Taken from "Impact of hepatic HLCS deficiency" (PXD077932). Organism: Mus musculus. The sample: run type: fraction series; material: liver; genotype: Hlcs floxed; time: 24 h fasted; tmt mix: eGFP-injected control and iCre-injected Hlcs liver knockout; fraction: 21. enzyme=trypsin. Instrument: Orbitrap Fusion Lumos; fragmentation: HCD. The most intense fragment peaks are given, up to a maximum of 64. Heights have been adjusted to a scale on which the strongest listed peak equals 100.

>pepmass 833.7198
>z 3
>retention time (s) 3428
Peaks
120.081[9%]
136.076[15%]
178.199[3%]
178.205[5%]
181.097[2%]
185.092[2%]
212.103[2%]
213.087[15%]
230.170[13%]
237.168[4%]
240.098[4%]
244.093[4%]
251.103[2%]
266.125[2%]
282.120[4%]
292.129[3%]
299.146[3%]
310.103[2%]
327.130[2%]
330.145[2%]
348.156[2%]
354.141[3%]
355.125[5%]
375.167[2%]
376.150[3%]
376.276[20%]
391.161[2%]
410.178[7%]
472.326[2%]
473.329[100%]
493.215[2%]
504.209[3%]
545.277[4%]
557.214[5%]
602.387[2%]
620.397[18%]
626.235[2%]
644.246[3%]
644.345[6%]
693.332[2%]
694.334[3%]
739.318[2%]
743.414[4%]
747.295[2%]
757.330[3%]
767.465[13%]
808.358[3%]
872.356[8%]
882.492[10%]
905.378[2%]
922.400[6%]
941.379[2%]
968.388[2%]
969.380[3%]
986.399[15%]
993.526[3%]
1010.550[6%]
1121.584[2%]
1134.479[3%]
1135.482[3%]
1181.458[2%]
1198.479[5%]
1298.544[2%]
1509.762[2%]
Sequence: GSHQM[+15.9949]SLDNPDYQQDFFPK[+229.1629], 0.99
Mods: oxidation on M5 and a TMT 6/10/11-plex tag on K19 | Molecular formula: C107[13C]4H160N27[15N]O36S | Theoretical neutral mass: 2498.1375 Da | Cleavages seen: 14 of 18 | Source protein: Epidermal growth factor receptor (Egfr, Q01279) | Residues: 1161-1179 | Species: Mus musculus | Neutral mass: 2498.138 Da
Fragment assignments: imm. F = 120.081 | imm. Y = 136.076 | internal PD-CO = 185.092 | internal NP = 212.103 | internal PD = 213.087 | cleaved tag = 230.170 | y2++ = 237.168 | internal QD = 244.093 | internal HQ = 266.125 | b3 = 282.120 | internal YQ = 292.129 | internal DNP = 327.130 | internal M[+15.9949]SL = 348.156 | internal PDY = 376.150 | y1 = 376.276 | internal QDF = 391.161 | b4 = 410.178 | y2 = 473.329 | b5-CH4SO = 493.215 | internal PDYQ = 504.209 | b5 = 557.214 | y3-H2O = 602.387 | y3 = 620.397 | b6-H2O = 626.235 | b6 = 644.246 | b7-CH4SO = 693.332 | b7-H2O = 739.318 | internal PDYQQD = 747.295 | b7 = 757.330 | y4 = 767.465 | b8-CH4SO = 808.358 | b8 = 872.356 | y5 = 882.492 | b9-CH4SO = 922.400 | b9-H2O = 968.388 | b9-NH3 = 969.380 | b9 = 986.399 | y6-NH3 = 993.526 | y6 = 1010.550 | y7-NH3 = 1121.584 | b11-CH4SO = 1134.479 | b11-CH4SO 13C = 1135.482 | b11-NH3 = 1181.458 | b11 = 1198.479